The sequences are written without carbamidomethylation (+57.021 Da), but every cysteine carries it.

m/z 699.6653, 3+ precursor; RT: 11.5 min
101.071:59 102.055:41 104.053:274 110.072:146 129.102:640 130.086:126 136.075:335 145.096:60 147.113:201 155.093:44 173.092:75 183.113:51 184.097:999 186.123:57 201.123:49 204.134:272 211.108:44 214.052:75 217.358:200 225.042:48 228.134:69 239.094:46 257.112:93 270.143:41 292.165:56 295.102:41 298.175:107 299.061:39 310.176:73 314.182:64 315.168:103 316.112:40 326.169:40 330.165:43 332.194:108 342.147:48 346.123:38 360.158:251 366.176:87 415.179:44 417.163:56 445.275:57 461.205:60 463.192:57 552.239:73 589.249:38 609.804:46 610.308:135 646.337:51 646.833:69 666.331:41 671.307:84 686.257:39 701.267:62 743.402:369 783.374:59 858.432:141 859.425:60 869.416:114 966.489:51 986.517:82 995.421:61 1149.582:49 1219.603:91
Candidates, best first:
1) MK[Succinyl]TATDEAYKDPSNLQGK - firm
Formula: C88H141N23O34S
Monoisotopic mass: 2095.9732 Da
Explained intensity: 51%
Cleavages seen: 11 of 17
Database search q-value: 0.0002
Protein's organism: Mus musculus
Precursor neutral mass: 2095.974 Da
What each peak is:
129.10,y1-H2O+
743.40,y7+
136.08,imm(Y)
104.05,imm(M)
204.13,y2+
360.16,b2+
147.11,y1+
858.43,y8+
130.09,y1-NH3+
869.42,y16++
332.19,y3+
315.17,y3-NH3+
986.52,y9+
314.18,y3-H2O+
461.21,b3+
101.07,imm(Q)
783.37,y14++
445.28,y4+
186.12,y2-H2O+
417.16,internal-ATDE
1149.58,y10+
342.15,b2-H2O+
102.06,imm(E)
666.33,y12-H2O++
316.11,internal-DEA
346.12,internal-TDE

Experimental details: The sample analysed here came from Mus musculus. The study asks how lysine succinylation of brain proteins changes after intracerebral hemorrhage in mice. Hemorrhage was induced by collagenase injection into the left striatum, with saline-injected sham controls. Brain tissue was taken 3 days later for label-free quantitative succinylproteomics, with three biological replicates per group. Brain tissue lysed in urea buffer with nicotinamide and trichostatin A, trypsin-digested, succinyllysine peptides enriched with antibody beads, C18 ZipTip desalting; EASY-nLC 1200 reverse-phase gradient, Q Exactive HF(-X) data-dependent HCD, label-free quantification. Sample conditions: strain: C57BL/6; material: brain tissue; treatment: sham (saline injection); time: 3 days after surgery; extract: succinyllysine-enriched peptides. The protein sample was treated with trypsin for digestion. Peptides were fragmented with HCD and the spectra were recorded on Q Exactive HF.